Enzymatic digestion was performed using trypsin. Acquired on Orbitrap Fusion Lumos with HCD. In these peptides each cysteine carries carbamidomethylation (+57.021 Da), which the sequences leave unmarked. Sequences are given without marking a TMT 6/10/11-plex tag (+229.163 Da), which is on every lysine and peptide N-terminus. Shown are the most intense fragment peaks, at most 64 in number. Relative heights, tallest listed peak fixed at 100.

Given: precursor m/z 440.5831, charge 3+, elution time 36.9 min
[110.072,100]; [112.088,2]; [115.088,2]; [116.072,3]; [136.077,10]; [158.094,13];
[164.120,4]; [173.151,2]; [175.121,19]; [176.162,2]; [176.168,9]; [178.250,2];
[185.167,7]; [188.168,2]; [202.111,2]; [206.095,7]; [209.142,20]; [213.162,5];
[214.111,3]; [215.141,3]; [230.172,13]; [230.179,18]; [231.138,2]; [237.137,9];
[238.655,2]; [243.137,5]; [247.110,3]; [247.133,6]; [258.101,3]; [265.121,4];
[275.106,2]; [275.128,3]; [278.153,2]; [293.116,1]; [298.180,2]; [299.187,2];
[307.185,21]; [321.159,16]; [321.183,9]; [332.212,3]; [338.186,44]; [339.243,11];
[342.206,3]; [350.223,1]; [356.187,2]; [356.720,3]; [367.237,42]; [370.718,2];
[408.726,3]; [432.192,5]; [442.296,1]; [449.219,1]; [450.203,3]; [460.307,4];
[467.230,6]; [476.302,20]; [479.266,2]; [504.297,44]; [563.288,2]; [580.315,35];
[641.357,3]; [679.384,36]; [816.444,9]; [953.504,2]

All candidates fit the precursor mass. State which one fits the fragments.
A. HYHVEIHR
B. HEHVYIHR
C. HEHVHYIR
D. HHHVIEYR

HHHVIEYR, listed as D. Matched b and y ions by option: 2 for A, 2 for B, 2 for C and 12 for D.

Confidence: 0.99
Matched peaks: y1 175.121, y2 338.186, y3 467.230, y4 580.315, y5 679.384, y6 816.444, y6^2 408.726, y7 953.504, b1 367.237, b2 504.297, b3 641.357, b3^2 321.183, b4^2 370.718, y1-NH3 158.094, y2-NH3 321.159, y3-H2O 449.219, y3-NH3 450.203, y4-NH3 563.288, a2 476.302, internal VI-CO 185.167, internal HV-CO 209.142, internal VI 213.162, internal IE-CO 215.141, internal HV 237.137, internal IE 243.137, internal HH-CO 247.133, internal EY-CO 265.121, internal EY-H2O 275.106, internal HH 275.128, internal EY 293.116, internal VIE 342.206, internal HVI 350.223, internal HVIE 479.266, H immonium 110.072, R-NH3 immonium 112.088, Y immonium 136.077, intact tag 230.172